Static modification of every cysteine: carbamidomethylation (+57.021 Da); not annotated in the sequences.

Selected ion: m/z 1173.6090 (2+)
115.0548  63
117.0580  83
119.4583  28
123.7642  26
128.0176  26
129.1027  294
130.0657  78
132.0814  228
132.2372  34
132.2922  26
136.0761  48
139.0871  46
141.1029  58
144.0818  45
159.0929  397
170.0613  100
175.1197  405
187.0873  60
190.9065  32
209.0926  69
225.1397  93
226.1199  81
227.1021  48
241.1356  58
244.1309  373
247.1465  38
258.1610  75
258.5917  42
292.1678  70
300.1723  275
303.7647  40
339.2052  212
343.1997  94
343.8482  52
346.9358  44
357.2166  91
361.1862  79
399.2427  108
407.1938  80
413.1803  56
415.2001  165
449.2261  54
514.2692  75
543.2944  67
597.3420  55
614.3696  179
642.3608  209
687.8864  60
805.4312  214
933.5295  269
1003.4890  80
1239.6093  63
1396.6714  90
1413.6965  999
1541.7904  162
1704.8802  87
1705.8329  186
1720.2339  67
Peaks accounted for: [(136.0761, "imm(Y)"), (159.0929, "imm(W)"), (175.1197, "y1"), (226.1199, "b2-H2O"), (227.1021, "b2-NH3"), (244.1309, "b2"), (292.1678, "YK internal"), (300.1723, "LW internal"), (339.2052, "b3-H2O"), (357.2166, "b3"), (361.1862, "y3"), (399.2427, "LWV internal"), (415.2001, "DLW internal"), (514.2692, "DLWV internal"), (543.2944, "b4"), (614.3696, "a5"), (642.3608, "b5"), (805.4312, "b6"), (933.5295, "b7"), (1003.4890, "y8"), (1396.6714, "y12-NH3"), (1413.6965, "y12"), (1541.7904, "y13"), (1704.8802, "y14")]
Hits:
1. KDLWVYKPAQNSWQQLADR | near certain, 99%
Mods: none
Chemical formula: C107H160N30O30
Monoisotopic mass: 2345.1917 Da
Precursor mass error: +5.0 ppm
Protein match: Kelch repeat and BTB domain-containing protein 7 (KBTBD7, Q8WVZ9)
Organism: Homo sapiens
Observed mass: 2345.203 Da
Order not fixed by the main ion series: K1-D2, P8-N11, S12-L16, A17-D18

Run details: Biological source: Homo sapiens. The protein sample was treated with trypsin for digestion. Fragmentation | HCD.